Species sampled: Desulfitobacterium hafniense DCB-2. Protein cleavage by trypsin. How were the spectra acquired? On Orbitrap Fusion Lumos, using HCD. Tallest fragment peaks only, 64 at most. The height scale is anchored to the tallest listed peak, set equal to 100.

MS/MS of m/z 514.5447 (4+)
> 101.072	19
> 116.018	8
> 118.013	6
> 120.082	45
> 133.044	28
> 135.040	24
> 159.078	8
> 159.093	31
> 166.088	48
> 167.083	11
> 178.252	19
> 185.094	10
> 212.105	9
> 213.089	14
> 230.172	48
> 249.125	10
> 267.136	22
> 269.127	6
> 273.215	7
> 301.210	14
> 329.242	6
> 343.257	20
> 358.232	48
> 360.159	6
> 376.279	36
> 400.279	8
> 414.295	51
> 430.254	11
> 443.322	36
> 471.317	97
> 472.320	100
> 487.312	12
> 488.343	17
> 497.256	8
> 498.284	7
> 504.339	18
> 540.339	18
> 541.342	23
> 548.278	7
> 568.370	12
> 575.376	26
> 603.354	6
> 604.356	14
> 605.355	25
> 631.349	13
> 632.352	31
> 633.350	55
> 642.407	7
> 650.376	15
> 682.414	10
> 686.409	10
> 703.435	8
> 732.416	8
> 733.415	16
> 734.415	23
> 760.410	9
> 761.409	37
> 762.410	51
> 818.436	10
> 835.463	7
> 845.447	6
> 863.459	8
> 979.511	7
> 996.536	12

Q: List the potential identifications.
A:
- (tmt)-LAPGNQGEWAVQAQK(tmt) | 0.99

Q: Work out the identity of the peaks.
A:
m/z 376.279: y1
m/z 504.339: y2
m/z 575.376: y3
m/z 703.435: y4
m/z 343.257: b1
m/z 414.295: b2
m/z 568.370: b4
m/z 682.414: b5
m/z 996.536: b8
m/z 487.312: y2-17
m/z 686.409: y4-17
m/z 979.511: b8-17
m/z 101.072: imm Q
m/z 159.093: imm W
m/z 230.172: intact tag